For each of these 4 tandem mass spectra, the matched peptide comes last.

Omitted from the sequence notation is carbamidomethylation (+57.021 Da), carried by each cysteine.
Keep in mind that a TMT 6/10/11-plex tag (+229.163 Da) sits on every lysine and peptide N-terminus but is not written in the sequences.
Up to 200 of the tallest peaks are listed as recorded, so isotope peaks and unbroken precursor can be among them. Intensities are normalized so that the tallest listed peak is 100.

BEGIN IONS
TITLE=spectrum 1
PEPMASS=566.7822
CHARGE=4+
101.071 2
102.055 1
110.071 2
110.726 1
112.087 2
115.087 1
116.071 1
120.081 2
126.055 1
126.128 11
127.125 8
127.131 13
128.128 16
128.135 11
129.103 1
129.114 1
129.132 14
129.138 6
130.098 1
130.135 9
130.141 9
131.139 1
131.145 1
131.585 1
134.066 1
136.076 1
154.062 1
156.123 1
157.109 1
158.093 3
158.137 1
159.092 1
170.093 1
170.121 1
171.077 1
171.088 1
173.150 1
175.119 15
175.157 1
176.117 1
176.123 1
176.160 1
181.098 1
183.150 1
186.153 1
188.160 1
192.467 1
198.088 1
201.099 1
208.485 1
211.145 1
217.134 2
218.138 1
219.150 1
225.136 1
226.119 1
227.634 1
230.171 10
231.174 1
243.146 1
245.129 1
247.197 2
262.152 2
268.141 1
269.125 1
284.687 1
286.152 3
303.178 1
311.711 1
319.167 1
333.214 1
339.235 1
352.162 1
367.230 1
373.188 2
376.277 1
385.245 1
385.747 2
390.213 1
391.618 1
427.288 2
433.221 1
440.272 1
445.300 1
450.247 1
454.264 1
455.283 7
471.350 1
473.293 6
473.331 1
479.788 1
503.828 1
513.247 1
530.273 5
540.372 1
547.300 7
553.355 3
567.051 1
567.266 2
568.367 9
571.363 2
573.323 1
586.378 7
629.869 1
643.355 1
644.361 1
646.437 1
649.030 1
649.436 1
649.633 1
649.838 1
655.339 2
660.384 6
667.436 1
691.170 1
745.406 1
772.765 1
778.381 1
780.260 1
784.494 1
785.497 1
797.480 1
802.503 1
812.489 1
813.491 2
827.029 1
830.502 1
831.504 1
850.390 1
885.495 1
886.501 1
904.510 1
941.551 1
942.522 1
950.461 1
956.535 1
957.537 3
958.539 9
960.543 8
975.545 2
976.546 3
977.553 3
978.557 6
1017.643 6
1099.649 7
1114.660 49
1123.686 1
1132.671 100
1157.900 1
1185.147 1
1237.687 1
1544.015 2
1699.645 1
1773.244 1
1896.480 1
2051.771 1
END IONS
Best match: HSSNPPLESHVGWVMDSR (confidence 0.90)
Calculated monoisotopic mass: 2263.1007 Da | Matched intensity: 31% | Measured neutral mass: 2263.100 Da
Fragment ions: 128.128 is tag reporter; 175.119 is y1; 129.132 is tag reporter; 127.131 is tag reporter; 128.135 is tag reporter; 126.128 is tag reporter; 230.171 is tag ion; 130.141 is tag reporter; 130.135 is tag reporter; 127.125 is tag reporter; 129.138 is tag reporter; 158.093 is y1-17; 262.152 is y2; 110.071 is H immonium; 112.087 is R-17 immonium; 655.339 is b4; 850.390 is y7; 131.139 is tag reporter; 176.123 is y1 13C; 367.230 is b1; 231.174 is tag ion 13C; 157.109 is y1-18; 159.092 is W immonium; 339.235 is a1; 131.145 is tag reporter; 319.167 is b4-18(2+); 102.055 is E immonium; 454.264 is b2; 129.114 is R immonium; 227.634 is b2(2+)

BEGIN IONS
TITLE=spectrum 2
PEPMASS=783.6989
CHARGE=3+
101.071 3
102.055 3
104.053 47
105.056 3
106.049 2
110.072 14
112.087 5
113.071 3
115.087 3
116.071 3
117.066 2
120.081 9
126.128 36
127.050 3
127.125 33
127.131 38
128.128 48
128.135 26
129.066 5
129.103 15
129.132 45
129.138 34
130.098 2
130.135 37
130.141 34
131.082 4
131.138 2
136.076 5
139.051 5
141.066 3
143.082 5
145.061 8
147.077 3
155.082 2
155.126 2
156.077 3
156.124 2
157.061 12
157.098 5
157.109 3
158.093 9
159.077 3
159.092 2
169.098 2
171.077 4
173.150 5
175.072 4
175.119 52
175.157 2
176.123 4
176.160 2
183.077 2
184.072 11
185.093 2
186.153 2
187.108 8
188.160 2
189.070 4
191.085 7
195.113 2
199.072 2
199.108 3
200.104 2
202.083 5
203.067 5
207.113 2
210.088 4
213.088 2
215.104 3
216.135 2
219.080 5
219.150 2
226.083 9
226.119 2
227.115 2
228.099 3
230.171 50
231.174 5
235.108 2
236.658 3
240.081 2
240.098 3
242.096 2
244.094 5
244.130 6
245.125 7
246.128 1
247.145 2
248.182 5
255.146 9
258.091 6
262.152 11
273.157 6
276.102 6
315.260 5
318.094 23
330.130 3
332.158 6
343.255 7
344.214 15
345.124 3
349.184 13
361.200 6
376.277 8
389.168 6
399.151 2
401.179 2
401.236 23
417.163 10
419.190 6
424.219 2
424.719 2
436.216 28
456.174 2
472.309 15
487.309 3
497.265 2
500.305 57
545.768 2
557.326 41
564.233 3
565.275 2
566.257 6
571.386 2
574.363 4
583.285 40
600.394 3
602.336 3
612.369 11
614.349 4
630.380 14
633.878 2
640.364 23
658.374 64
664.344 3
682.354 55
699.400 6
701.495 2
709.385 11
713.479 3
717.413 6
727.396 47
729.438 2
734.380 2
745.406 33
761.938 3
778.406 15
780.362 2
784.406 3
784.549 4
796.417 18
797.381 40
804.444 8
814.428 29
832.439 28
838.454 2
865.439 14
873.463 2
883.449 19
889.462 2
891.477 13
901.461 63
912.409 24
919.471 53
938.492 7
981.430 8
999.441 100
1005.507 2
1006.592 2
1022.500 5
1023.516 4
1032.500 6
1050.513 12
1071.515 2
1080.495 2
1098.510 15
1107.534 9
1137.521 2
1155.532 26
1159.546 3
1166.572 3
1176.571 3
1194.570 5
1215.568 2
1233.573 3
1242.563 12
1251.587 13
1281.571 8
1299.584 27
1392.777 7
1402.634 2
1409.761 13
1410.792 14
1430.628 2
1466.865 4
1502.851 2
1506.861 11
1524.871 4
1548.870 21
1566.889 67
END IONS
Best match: NGVGTSSSMGSGVSDDVFSSSR (confidence 0.99)
Calculated monoisotopic mass: 2348.0753 Da | Matched intensity: 77% | Measured neutral mass: 2348.075 Da
Fragment ions: 999.441 is y9; 658.374 is b5; 901.461 is b8-18; 500.305 is b3; 682.354 is y6; 919.471 is b8; 175.119 is y1; 230.171 is tag ion; 128.128 is tag reporter; 104.053 is M immonium; 727.396 is b6-18; 129.132 is tag reporter; 557.326 is b4; 583.285 is y5; 797.381 is y7; 127.131 is tag reporter; 130.135 is tag reporter; 126.128 is tag reporter; 129.138 is tag reporter; 130.141 is tag reporter; 745.406 is b6; 127.125 is tag reporter; 814.428 is b7-18; 832.439 is b7; 436.216 is y4; 1299.584 is y13; 1155.532 is y11; 128.135 is tag reporter; 912.409 is y8; 318.094 is internal-SDD; 401.236 is b2; 640.364 is b5-18; 472.309 is a3; 129.103 is internal-GV-28; 344.214 is b1; 1098.510 is y10; 630.380 is a5; 891.477 is a8; 1251.587 is b12; 349.184 is y3; 157.061 is internal-SS-18; 1242.563 is y12; 1050.513 is b9; 262.152 is y2; 184.072 is internal-GSG-18; 417.163 is internal-VSDD; 1107.534 is b10; 120.081 is F immonium; 158.093 is y1-17; 981.430 is y9-18; 804.444 is a7; 187.108 is internal-VS; 1281.571 is y13-18; 145.061 is internal-GS; 191.085 is internal-SM-28; 245.125 is y2-17; 332.158 is y3-17; 419.190 is y4-17; 258.091 is internal-SMG-18; 717.413 is a6; 244.130 is internal-SGV; 566.257 is y5-17; 276.102 is internal-SMG; 1032.500 is b9-18; 219.080 is internal-SM; 112.087 is R-17 immonium; 157.098 is internal-GV; 231.174 is tag ion 13C; 203.067 is internal-SD; 1194.570 is b11; 202.083 is internal-GSG; 175.072 is internal-SS; 189.070 is internal-MG; 176.123 is y1 13C; 131.082 is internal-GT-28; 330.130 is internal-DDV; 1166.572 is a11; 664.344 is y6-18; 159.077 is internal-GT; 105.056 is M immonium 13C; 1233.573 is b12-18; 157.109 is y1-18; 215.104 is internal-DV; 127.050 is internal-GS-18; 141.066 is internal-GT-18; 147.077 is internal-SS-28; 780.362 is y7-17; 1430.628 is y14; 235.108 is internal-FS; 226.119 is internal-SGV-18; 1137.521 is y11-18; 565.275 is y5-18; 169.098 is internal-VS-18; 247.145 is internal-VF; 1080.495 is y10-18; 219.150 is internal-VF-28; 131.138 is tag reporter; 207.113 is internal-FS-28; 117.066 is internal-GS-28; 246.128 is y2-17 13C

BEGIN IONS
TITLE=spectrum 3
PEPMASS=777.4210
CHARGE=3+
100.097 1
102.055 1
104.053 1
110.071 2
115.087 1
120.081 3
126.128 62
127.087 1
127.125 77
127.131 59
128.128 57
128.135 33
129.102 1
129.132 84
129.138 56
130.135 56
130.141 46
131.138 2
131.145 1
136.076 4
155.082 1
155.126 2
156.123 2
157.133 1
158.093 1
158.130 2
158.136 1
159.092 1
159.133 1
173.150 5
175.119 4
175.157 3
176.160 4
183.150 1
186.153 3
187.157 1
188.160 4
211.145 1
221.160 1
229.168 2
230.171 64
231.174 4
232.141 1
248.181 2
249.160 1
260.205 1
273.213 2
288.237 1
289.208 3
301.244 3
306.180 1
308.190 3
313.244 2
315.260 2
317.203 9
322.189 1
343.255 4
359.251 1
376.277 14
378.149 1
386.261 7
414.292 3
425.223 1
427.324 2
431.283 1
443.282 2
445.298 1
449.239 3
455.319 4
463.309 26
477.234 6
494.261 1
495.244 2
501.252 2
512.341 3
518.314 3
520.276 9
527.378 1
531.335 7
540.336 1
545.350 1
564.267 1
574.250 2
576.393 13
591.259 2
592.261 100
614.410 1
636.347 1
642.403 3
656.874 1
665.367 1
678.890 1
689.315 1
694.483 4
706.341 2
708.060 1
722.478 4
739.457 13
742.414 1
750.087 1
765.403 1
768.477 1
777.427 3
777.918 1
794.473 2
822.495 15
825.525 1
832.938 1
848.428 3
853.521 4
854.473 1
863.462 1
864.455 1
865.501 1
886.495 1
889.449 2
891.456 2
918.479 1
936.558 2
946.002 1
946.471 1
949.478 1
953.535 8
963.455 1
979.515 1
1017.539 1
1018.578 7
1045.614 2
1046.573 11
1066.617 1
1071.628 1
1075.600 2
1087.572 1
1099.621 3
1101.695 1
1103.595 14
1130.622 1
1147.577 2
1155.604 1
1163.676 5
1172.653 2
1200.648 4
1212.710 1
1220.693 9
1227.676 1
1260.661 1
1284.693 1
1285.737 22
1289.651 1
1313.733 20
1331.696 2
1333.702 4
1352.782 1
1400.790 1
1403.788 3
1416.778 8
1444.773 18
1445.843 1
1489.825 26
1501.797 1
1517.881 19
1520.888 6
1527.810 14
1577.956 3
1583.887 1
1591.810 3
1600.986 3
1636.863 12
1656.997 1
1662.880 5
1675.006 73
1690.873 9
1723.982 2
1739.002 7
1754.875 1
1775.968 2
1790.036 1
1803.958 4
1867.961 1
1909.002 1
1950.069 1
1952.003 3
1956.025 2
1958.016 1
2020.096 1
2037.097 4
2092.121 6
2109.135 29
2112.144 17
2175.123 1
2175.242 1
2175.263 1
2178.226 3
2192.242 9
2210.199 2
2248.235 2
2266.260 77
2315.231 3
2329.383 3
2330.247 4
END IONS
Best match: SCDPKGPLMM[+15.9949]YISK (confidence 0.95)
Calculated monoisotopic mass: 2329.2453 Da | Matched intensity: 72% | Measured neutral mass: 2329.241 Da
Fragment ions: 592.261 is b3; 129.132 is tag reporter; 127.125 is tag reporter; 1675.006 is y11-64; 230.171 is tag ion; 126.128 is tag reporter; 127.131 is tag reporter; 128.128 is tag reporter; 129.138 is tag reporter; 130.135 is tag reporter; 130.141 is tag reporter; 128.135 is tag reporter; 463.309 is y2; 1285.737 is a8; 1313.733 is b8; 1444.773 is b9; 822.495 is y5-64; 1103.595 is b6; 376.277 is y1; 1527.810 is b10-64; 739.457 is y4; 576.393 is y3; 1046.573 is b5; 1690.873 is b11-64; 1220.693 is y9-64; 317.203 is b1; 953.535 is y6-64; 1416.778 is a9; 1018.578 is a5; 1739.002 is y11; 477.234 is b2; 1163.676 is y8-64; 1200.648 is b7; 136.076 is Y immonium; 2330.247 is precursor; 231.174 is tag ion 13C; 722.478 is internal-PKGPL; 853.521 is internal-PKGPLM; 1803.958 is b12-64; 777.427 is precursor(3+); 449.239 is a2; 512.341 is internal-PKG; 1591.810 is b10; 289.208 is a1; 1577.956 is y10-64; 1075.600 is a6; 1172.653 is a7; 131.138 is tag reporter; 574.250 is b3-18; 1754.875 is b11; 131.145 is tag reporter; 1066.617 is y7-64; 1130.622 is y7; 1227.676 is y8; 1284.693 is y9; 1790.036 is y12-64; 564.267 is a3; 445.298 is y2-18; 886.495 is y5; 359.251 is y1-17; 1867.961 is b12; 1950.069 is y13-64; 104.053 is M immonium; 1017.539 is y6; 689.315 is b4

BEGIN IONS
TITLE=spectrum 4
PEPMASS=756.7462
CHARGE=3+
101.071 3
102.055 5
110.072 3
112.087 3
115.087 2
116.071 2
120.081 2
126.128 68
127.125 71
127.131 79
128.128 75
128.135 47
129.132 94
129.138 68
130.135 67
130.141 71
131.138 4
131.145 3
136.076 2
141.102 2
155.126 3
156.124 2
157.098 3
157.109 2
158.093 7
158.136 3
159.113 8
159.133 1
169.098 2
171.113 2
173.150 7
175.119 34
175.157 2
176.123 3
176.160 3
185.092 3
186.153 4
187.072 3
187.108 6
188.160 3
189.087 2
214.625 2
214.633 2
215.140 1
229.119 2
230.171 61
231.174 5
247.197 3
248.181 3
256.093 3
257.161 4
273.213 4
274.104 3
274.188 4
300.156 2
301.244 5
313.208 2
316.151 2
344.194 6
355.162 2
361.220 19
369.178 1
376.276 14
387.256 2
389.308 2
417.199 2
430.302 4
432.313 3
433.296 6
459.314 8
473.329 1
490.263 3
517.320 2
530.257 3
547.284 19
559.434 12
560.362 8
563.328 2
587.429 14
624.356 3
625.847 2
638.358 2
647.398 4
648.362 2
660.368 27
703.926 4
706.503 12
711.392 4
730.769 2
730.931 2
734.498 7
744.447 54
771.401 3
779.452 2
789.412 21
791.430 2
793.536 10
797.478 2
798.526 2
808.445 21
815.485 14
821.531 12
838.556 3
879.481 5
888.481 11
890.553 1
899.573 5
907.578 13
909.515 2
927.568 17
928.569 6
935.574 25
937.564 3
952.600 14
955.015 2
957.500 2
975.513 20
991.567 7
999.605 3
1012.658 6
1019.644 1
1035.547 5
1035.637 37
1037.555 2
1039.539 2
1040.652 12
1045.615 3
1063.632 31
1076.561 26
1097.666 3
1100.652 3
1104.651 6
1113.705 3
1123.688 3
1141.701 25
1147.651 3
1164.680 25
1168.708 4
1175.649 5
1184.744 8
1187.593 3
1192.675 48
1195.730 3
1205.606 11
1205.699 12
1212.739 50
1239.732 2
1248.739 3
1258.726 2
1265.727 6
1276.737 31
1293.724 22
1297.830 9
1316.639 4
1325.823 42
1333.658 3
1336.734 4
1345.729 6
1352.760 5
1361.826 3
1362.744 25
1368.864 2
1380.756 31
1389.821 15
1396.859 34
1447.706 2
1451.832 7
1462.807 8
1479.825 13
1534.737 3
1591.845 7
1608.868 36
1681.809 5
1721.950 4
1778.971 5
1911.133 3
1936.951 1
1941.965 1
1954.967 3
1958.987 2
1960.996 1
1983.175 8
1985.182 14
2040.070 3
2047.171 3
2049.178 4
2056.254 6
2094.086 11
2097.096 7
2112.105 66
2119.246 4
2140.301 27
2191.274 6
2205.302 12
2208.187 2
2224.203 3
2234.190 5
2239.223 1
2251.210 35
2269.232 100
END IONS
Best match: KFSNQETSVEIGESVR (confidence 0.99)
Calculated monoisotopic mass: 2267.2163 Da | Matched intensity: 59% | Measured neutral mass: 2267.217 Da
Fragment ions: 129.132 is tag reporter; 127.131 is tag reporter; 128.128 is tag reporter; 127.125 is tag reporter; 130.141 is tag reporter; 126.128 is tag reporter; 129.138 is tag reporter; 130.135 is tag reporter; 230.171 is tag ion; 1192.675 is b6; 128.135 is tag reporter; 1035.637 is a5; 1608.868 is b10; 175.119 is y1; 1380.756 is b8; 1063.632 is b5; 660.368 is y6; 1076.561 is y10; 1164.680 is a6; 1362.744 is b8-18; 935.574 is b4; 1293.724 is b7; 789.412 is y7; 975.513 is y9; 547.284 is y5; 361.220 is y3; 587.429 is b1; 907.578 is a4; 1479.825 is b9; 821.531 is b3; 706.503 is a2; 559.434 is a1; 888.481 is y8; 1205.606 is y11; 793.536 is a3; 1462.807 is b9-17; 158.093 is y1-17; 1591.845 is b10-17; 1451.832 is a9; 734.498 is b2; 1265.727 is a7; 344.194 is y3-17; 1352.760 is a8; 1175.649 is b6-17; 1778.971 is b12; 231.174 is tag ion 13C; 102.055 is E immonium; 1681.809 is y15; 131.138 is tag reporter; 257.161 is y2-17; 274.188 is y2; 1316.639 is y12-17; 1721.950 is b11; 1534.737 is y14; 131.145 is tag reporter; 274.104 is internal-GES; 1045.615 is b5-18; 1333.658 is y12; 1187.593 is y11-18; 490.263 is y4; 176.123 is y1 13C; 530.257 is y5-17; 112.087 is R-17 immonium; 256.093 is internal-GES-18; 101.071 is Q immonium; 771.401 is y7-18; 316.151 is internal-SVE; 1447.706 is y13; 638.358 is b7-18(2+); 157.109 is y1-18; 957.500 is y9-18; 417.199 is internal-ETSV; 300.156 is internal-EIG; 120.081 is F immonium

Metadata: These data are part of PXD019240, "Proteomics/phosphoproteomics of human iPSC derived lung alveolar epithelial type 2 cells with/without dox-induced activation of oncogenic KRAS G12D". The sample analysed here came from Homo sapiens. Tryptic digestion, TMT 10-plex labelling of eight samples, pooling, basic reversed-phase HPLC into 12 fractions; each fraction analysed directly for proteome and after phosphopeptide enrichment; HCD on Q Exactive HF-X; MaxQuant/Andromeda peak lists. Protease for the digest: trypsin. The instrument used was Q Exactive HF-X. The software merged each recognised isotope cluster into one peak at charge 1.